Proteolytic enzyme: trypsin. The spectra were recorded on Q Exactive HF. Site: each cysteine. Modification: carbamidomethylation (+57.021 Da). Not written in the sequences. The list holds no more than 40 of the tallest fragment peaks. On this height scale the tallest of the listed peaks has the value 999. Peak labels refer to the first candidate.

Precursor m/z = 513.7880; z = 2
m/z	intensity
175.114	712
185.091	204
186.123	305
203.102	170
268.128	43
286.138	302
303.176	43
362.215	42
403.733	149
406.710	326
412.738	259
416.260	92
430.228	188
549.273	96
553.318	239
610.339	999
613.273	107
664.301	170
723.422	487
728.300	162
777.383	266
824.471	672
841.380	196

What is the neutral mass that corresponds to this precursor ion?
With 1.00728 as the proton mass, (m/z − 1.00728) × 2 = 1025.561 Da.

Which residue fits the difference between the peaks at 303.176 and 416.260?
The two peaks differ by 113.084; this matches leucine or isoleucine (L/I), residue mass 113.084.

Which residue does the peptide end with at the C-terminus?
Arginine, R.

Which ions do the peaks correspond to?
b(2)-H2O = 185.09, b(2) = 203.10, b(3)-H2O = 286.14, y(2) = 303.18, y(6)++ = 362.22, y(7)-H2O++ = 403.73, y(7)++ = 412.74, y(3) = 416.26, y(4) = 553.32, y(5) = 610.34, y(6) = 723.42, y(7) = 824.47

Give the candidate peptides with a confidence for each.
TTTLGHIQR (99%)